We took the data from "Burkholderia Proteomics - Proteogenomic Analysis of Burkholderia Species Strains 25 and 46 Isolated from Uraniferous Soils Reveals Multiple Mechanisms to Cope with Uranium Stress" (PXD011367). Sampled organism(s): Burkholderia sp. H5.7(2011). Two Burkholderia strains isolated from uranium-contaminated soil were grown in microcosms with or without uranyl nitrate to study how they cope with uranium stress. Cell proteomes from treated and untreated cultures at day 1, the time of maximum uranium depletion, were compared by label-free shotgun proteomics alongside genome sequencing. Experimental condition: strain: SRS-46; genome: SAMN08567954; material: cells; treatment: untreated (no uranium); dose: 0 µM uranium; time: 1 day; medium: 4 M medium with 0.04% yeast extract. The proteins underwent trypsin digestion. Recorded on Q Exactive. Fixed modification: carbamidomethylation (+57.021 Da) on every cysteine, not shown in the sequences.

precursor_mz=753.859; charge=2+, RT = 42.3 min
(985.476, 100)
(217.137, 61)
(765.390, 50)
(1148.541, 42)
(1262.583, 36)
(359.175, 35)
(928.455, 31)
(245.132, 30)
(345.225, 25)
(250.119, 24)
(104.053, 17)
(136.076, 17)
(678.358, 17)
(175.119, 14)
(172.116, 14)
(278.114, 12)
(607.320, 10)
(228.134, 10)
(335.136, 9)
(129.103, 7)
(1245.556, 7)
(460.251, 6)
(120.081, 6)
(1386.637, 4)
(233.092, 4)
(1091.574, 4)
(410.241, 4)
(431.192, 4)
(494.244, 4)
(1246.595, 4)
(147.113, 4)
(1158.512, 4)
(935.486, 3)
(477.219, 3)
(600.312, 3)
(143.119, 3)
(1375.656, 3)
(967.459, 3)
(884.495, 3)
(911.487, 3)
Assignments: {"104.053": "Imm-M", "120.081": "Imm-F", "136.076": "Imm-Y", "175.119": "y(1)", "217.137": "a(2)", "228.134": "int LN", "245.132": "b(2)", "250.119": "int NY-CO", "278.114": "int NY", "335.136": "int NYG", "345.225": "y(3)", "359.175": "b(3)", "460.251": "y(4)", "607.320": "y(5)", "678.358": "y(6)", "765.390": "y(7)", "928.455": "y(8)", "967.459": "y(9)-H2O", "985.476": "y(9)", "1148.541": "y(10)", "1245.556": "y(11)-NH3", "1262.583": "y(11)", "1375.656": "y(12)"}
Sequence: MLNYGYSAFDAVR
Assignment confidence: confident, 99%
Modifications: none
Elemental formula: C68H99N17O20S
Monoisotopic mass: 1505.6973 Da
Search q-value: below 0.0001
Precursor neutral mass: 1505.703 Da